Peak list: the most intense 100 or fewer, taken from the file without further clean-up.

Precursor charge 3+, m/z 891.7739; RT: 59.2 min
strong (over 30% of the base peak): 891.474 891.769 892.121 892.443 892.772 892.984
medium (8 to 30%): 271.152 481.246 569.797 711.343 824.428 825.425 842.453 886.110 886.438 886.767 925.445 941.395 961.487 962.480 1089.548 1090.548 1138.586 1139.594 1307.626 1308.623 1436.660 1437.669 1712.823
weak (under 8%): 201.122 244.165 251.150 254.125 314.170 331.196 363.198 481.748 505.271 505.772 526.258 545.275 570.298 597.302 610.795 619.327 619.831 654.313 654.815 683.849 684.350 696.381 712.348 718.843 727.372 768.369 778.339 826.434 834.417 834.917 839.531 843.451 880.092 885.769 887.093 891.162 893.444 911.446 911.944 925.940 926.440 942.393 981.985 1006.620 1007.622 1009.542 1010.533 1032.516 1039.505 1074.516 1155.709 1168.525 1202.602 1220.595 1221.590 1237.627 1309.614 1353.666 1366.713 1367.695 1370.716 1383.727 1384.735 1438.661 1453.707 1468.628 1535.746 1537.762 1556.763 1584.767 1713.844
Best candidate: NRPGSALEK[+56.0262]EVESMGAHLNAYSTR (very likely)
Modified residues: propionylation on K9; Chemical formula: C112H181N35O39S; Calculated monoisotopic mass: 2672.2977 Da; Mass error: +0.8 ppm; Bond coverage: 15 of 23; Source protein: Cytochrome b-c1 complex subunit 1, mitochondrial (UQCRC1, P31930); Protein positions: 103-126; Order taken from the database: N1-R2, P3-L7, E8-K9, S22-R24
Ions assigned: 251.150 is internal HL; 254.125 is b2-NH3+; 271.152 is b2+; 314.170 is internal EK[+56.0262]; 363.198 is y3+; 481.246 is y8++; 481.748 is y8++ iso1; 505.271 is b9++; 505.772 is b9++ iso1; 526.258 is y4+; 545.275 is y10++; 569.797 is b10++; 570.298 is b10++ iso1; 597.302 is y5+; 610.795 is y11++; 619.327 is b11++; 619.831 is b11++ iso1; 654.313 is y12++; 654.815 is y12++ iso1; 683.849 is b12++; 684.350 is b12++ iso1; 696.381 is b7+; 711.343 is y6+; 712.348 is y6+ iso1; 718.843 is y13++; 727.372 is b13++; 768.369 is y14++; 824.428 is y7+; 825.425 is y7+ iso1; 826.434 is y7+ iso2; 885.769 is prec-H2O+++; 886.110 is prec-NH3+++; 886.438 is prec-NH3+++ iso1; 886.767 is prec-NH3+++ iso2; 891.769 is prec+++; 925.445 is b17++; 925.940 is b17++ iso1; 926.440 is b17++ iso2; 961.487 is y8+; 981.985 is b18++; 1009.542 is b9+; 1032.516 is y9+; 1074.516 is b20++; 1089.548 is y10+; 1090.548 is y10+ iso1; 1138.586 is b10+; 1139.594 is b10+ iso1; 1220.595 is y11+; 1221.590 is y11+ iso1; 1307.626 is y12+; 1308.623 is y12+ iso1; 1366.713 is b12+; 1436.660 is y13+; 1437.669 is y13+ iso1; 1438.661 is y13+ iso2; 1453.707 is b13+; 1535.746 is y14+; 1584.767 is b14+; 1712.823 is b16+

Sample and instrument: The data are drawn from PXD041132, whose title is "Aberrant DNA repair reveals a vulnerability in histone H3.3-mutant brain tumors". The origin of the sample is Homo sapiens. The sample: strain: U2OS; material: cells (histone gel bands from total extract). The proteins had been digested by trypsin. MS instrument: Q Exactive HF | fragmentation: HCD.